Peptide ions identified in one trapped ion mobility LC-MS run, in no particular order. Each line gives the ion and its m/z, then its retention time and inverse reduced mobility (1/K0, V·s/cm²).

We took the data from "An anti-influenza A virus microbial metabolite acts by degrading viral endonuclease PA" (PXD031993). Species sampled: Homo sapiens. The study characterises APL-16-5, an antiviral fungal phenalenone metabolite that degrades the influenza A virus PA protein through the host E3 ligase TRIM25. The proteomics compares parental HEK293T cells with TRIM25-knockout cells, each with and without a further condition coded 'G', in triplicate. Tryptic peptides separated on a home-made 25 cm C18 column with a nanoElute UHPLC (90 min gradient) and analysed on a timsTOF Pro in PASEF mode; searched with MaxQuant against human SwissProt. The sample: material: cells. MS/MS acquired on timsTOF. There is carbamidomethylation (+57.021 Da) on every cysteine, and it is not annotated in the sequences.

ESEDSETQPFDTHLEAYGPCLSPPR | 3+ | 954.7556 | 58.1 min | 1.028
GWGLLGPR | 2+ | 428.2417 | 52.1 min | 0.791
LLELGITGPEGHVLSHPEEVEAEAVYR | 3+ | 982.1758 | 63.3 min | 1.107
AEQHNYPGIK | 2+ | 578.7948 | 10.6 min | 0.905
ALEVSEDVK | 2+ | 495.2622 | 21.9 min | 0.858
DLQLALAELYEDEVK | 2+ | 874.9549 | 85.8 min | 1.182
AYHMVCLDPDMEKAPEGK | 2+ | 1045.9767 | 37.0 min | 1.214
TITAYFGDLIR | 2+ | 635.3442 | 73.7 min | 0.955
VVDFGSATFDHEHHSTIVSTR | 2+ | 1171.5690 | 33.8 min | 1.304
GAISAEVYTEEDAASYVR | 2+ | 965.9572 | 51.2 min | 1.145
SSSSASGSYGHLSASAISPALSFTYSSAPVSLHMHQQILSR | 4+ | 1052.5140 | 67.4 min | 1.229
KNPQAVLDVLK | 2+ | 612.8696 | 39.9 min | 0.940
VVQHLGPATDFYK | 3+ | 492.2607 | 35.0 min | 0.782
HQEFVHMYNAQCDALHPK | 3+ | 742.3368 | 28.4 min | 0.985
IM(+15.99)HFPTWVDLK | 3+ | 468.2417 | 57.3 min | 0.795